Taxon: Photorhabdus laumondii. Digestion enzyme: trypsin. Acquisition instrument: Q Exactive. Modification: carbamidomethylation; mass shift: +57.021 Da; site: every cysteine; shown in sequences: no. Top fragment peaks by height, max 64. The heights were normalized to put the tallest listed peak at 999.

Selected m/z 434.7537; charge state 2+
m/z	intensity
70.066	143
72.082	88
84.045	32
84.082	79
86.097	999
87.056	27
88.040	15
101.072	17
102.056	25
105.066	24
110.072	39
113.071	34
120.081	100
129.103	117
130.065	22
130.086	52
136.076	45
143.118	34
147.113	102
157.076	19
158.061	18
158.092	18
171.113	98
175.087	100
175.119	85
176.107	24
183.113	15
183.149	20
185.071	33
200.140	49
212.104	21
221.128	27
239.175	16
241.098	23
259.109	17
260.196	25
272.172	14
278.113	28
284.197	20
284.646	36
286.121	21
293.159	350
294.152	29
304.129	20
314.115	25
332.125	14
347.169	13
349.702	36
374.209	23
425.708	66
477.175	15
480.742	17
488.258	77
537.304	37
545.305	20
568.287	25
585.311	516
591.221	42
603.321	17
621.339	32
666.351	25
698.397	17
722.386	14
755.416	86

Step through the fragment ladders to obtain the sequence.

Precursor (2+) at m/z 434.7537: neutral mass 867.493 Da.

y-ion ladder, read starting at the C-terminus, from H2O plus a proton (19.018):
y1 175.119: +156.101 = R
y? 488.258: +313.139 = unidentified residues
y? 585.311: +97.053 = P
y? 698.397: +113.086 = L/I
y? 755.416: +57.019 = G
Between the last y ion and the whole peptide (MH+): 113.08 = L/I

b fragments, read from the N-terminus, starting with one proton (1.007):
b2 171.113: +170.106 = maybe A + V, or G + L/I; order not shown
b3 284.197: +113.084 = L/I

What the steps support is LGLP[313.139]R; they leave the rest open. L is written for L/I.

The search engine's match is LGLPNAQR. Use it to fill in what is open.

313.139 Da is NAQ, whose residues add up to 313.139.
Whole peptide: calculated 867.493 Da, measured 867.493.

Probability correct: 99%
Annotation: L/I immonium = 86.097 | y5 = 585.311 | y5++ = 293.159 | P immonium = 70.066 | b2 = 171.113 | y7 = 755.416 | y1 = 175.119 | y4 = 488.258 | y6++ = 349.702 | y5-NH3++ = 284.646 | a2 = 143.118 | Q-NH3 immonium = 84.045 | N immonium = 87.056 | y5-NH3 = 568.287 | int(PN) = 212.104 | b3 = 284.197 | y1-NH3 = 158.092 | y6 = 698.397 | Q immonium = 101.072